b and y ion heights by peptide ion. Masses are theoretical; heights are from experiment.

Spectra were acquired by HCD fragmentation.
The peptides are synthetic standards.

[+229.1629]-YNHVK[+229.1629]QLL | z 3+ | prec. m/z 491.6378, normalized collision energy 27
132.102=0.049 "y1"
245.186=0.049 "y2"
322.671=1.000 "b3++"
372.206=0.439 "b4++"
373.245=0.122 "y3"
483.819=0.073 "y6++"
507.276=0.244 "b2"
550.834=0.659 "b5++"
614.864=0.171 "b6++"
644.335=0.537 "b3"
671.406=0.024 "b7++"
730.502=0.781 "y4"
829.571=0.122 "y5"

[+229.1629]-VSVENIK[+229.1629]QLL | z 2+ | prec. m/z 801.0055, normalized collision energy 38
132.102=0.020 "y1"
245.186=0.010 "y2"
329.239=0.730 "b1"
373.245=0.010 "y3"
416.271=0.410 "b2"
515.339=0.210 "b3"
614.887=0.620 "b7++"
644.382=0.320 "b4"
678.916=1.000 "b8++"
730.502=0.350 "y4"
735.458=0.540 "b9++"
758.425=0.390 "b5"
871.509=0.240 "b6"
957.629=0.160 "y6"
1086.672=0.160 "y7"
1185.740=0.080 "y8"
1228.767=0.010 "b7"
1272.772=0.310 "y9"

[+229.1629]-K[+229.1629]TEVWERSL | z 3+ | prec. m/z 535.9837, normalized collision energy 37
132.102=0.254 "y1"
219.134=0.203 "y2"
294.218=0.203 "b1++"
344.742=0.153 "b2++"
375.235=0.339 "y3"
409.263=1.000 "b3++"
458.797=0.695 "b4++"
504.278=0.119 "y4"
551.837=0.611 "b5++"
587.428=0.085 "b1"
616.358=0.627 "b6++"
690.357=0.203 "y5"
789.425=0.305 "y6"
918.468=0.119 "y7"
1019.516=0.186 "y8"

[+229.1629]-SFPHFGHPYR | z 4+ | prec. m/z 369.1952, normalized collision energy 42
175.119=0.500 "y1"
218.121=0.140 "y3++"
286.651=0.020 "y4++"
315.161=0.010 "y5++"
317.202=0.780 "b1"
338.182=0.610 "y2"
349.695=0.060 "b4++"
435.235=0.390 "y3"
464.271=1.000 "b2"
561.323=0.060 "b3"
572.294=0.010 "y4"
629.315=0.060 "y5"
698.382=0.040 "b4"
776.384=0.050 "y6"

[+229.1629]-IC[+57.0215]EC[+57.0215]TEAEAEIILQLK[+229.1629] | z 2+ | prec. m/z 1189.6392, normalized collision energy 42
343.254=0.790 "b1"
376.276=1.000 "y1"
489.360=0.670 "y2"
503.285=0.480 "b2"
617.418=0.390 "y3"
632.328=0.480 "b3"
730.502=0.320 "y4"
792.358=0.430 "b4"
843.586=0.160 "y5"
893.406=0.280 "b5"
956.671=0.050 "y6"
1022.448=0.510 "b6"
1093.486=0.320 "b7"
1156.750=0.040 "y8"
1222.528=0.270 "b8"
1293.565=0.180 "b9"
1422.608=0.190 "b10"
1535.692=0.070 "b11"

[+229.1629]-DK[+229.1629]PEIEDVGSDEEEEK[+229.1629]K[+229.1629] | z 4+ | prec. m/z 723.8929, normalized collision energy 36
345.197=0.470 "b1"
351.731=0.370 "b2++"
367.270=0.260 "y2++"
376.276=0.230 "y1"
400.258=0.050 "b3++"
431.792=0.210 "y3++"
464.779=0.730 "b4++"
496.313=0.200 "y4++"
521.321=0.200 "b5++"
560.834=0.160 "y5++"
585.842=0.250 "b6++"
625.356=0.350 "y6++"
643.356=1.000 "b7++"
682.869=0.060 "y7++"
692.890=0.150 "b8++"
702.455=0.050 "b2"
721.401=0.090 "b9++"
726.385=0.080 "y8++"
733.534=0.020 "y2"
754.896=0.250 "y9++"
764.917=0.030 "b10++"
804.430=0.230 "y10++"
822.430=0.130 "b11++"
839.765=0.020 "b16+++"
850.125=0.100 "y16+++"
861.944=0.090 "y11++"
886.951=0.040 "b12++"
926.465=0.060 "y12++"
928.550=0.020 "b4"
951.473=0.030 "b13++"
983.007=0.050 "y13++"
991.619=0.010 "y4"
1015.994=0.010 "b14++"
1096.055=0.030 "y15++"

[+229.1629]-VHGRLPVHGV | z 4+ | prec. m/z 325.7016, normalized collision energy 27
118.086=0.110 "y1"
175.108=0.120 "y2"
227.145=0.030 "b4+++"
233.652=0.060 "b2++"
254.648=0.020 "y5++"
264.840=0.050 "b5+++"
297.190=0.070 "b6+++"
312.167=0.090 "y3"
324.523=0.050 "y9+++"
329.239=0.200 "b1"
330.213=0.030 "b7+++"
340.214=0.120 "b4++"
375.900=0.070 "b8+++"
394.907=0.060 "b9+++"
396.756=0.130 "b5++"
411.235=0.020 "y4"
417.751=0.130 "y8++"
445.282=0.190 "b6++"
466.298=0.010 "b2"
486.280=0.040 "y9++"
494.816=1.000 "b7++"
508.288=0.020 "y5"

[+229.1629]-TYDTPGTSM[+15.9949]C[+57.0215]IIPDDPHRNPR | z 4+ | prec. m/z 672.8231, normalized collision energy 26
388.717=0.728 "y6++"
446.231=0.326 "y7++"
497.249=0.043 "y12+++"
546.261=0.163 "y13+++"
552.271=0.565 "y9++"
575.272=0.283 "y14+++"
608.813=0.663 "y10++"
608.954=0.054 "y15+++"
609.308=0.728 "b3"
660.312=0.772 "y17+++"
665.355=0.587 "y11++"
710.356=1.000 "b4"
745.370=0.891 "y12++"
776.427=0.065 "y6"
818.888=0.326 "y13++"
862.404=0.359 "y14++"
864.430=0.239 "b6"
912.928=0.054 "y15++"
941.438=0.109 "y16++"
965.478=0.163 "b7"
1052.510=0.054 "b8"

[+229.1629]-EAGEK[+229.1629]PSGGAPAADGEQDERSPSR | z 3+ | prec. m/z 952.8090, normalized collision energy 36
175.119=0.080 "y1"
301.672=0.080 "y5++"
359.213=0.160 "b1"
366.193=0.370 "y6++"
423.707=0.030 "y7++"
430.250=0.060 "b2"
446.236=0.080 "y4"
487.290=0.040 "b5++"
487.736=0.090 "y8++"
535.816=0.020 "b6++"
579.332=0.020 "b7++"
580.768=1.000 "y10++"
602.337=0.050 "y5"
607.843=0.030 "b8++"
616.314=0.110 "b4"
636.353=0.060 "b9++"
638.282=0.050 "y11++"
671.872=0.110 "b10++"
673.800=0.020 "y12++"
720.398=0.020 "b11++"
731.379=0.200 "y6"
755.917=0.050 "b12++"
757.845=0.070 "y14++"
791.435=0.040 "b13++"
846.406=0.030 "y7"
848.949=0.240 "b14++"
893.901=0.020 "y18++"
941.981=0.040 "b16++"
942.428=0.170 "y19++"
973.572=0.120 "b5"
1006.010=0.030 "b17++"
1063.524=0.210 "b18++"
1121.057=0.060 "y20++"
1128.045=0.030 "b19++"
1160.529=0.150 "y10"
1185.578=0.020 "y21++"
1206.096=0.040 "b20++"
1214.089=0.050 "y22++"
1249.612=0.090 "b21++"
1271.700=0.020 "b9"
1341.654=0.110 "b23++"
1696.891=0.150 "b14"

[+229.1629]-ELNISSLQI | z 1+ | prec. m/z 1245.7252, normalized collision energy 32
260.160=0.020 "y2"
359.213=0.360 "b1"
373.245=0.020 "y3"
472.297=0.370 "b2"
586.340=1.000 "b3"
699.424=0.610 "b4"
786.456=0.490 "b5"
873.488=0.550 "b6"
986.572=0.340 "b7"
1114.631=0.310 "b8"

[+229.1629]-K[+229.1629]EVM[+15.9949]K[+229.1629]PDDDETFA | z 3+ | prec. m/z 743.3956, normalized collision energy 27
237.123=1.000 "y2"
294.218=0.111 "b1++"
338.171=0.111 "y3"
358.739=0.370 "b2++"
408.273=0.333 "b3++"
481.791=0.111 "b4++"
587.428=0.037 "b1"
660.420=0.556 "b5++"
766.460=0.259 "b7++"
823.973=0.185 "b8++"
881.487=0.148 "b9++"
909.347=0.185 "y8"
946.008=0.407 "b10++"
996.532=0.593 "b11++"
1266.605=0.037 "y9"
1413.641=0.074 "y10"